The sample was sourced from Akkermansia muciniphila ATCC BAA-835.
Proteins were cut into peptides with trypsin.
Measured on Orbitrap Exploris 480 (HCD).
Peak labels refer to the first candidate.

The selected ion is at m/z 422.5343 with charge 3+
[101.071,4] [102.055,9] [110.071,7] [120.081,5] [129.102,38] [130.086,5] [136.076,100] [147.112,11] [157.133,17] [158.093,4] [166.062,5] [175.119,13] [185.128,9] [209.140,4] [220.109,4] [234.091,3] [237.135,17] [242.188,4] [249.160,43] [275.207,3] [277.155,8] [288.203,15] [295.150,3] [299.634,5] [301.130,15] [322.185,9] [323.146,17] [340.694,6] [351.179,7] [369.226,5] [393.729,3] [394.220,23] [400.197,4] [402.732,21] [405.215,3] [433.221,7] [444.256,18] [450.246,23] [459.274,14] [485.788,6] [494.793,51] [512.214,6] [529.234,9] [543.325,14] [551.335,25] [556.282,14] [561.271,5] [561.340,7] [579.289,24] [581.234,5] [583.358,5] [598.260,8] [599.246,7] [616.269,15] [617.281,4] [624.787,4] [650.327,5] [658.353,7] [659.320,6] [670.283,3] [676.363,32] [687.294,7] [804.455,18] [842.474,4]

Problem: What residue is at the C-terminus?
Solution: R, arginine.

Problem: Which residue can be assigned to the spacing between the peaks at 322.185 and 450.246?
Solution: Spacing 128.061 -> glutamine (Q), residue mass 128.059.

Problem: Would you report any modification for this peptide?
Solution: None.

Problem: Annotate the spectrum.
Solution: 175.12 -> y1 +R; 322.19 -> y2 +F; 450.25 -> y3 +Q; 579.29 -> y4 +E; 650.33 -> y5 +A; 529.23 -> b4; 616.27 -> b5 +S; 158.09 -> y1-NH3; 433.22 -> y3-NH3; 561.27 -> y4-H2O; 512.21 -> b4-NH3; 598.26 -> b5-H2O; 599.25 -> b5-NH3; 299.63 -> b5-H2O++; 670.28 -> b6-NH3; 101.07 -> a1; 102.06 -> imm(E); 120.08 -> imm(F)

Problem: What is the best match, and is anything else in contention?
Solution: QREDSAEQFR
How sure: very high

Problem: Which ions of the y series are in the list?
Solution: y1, y2, y3, y4 and y5.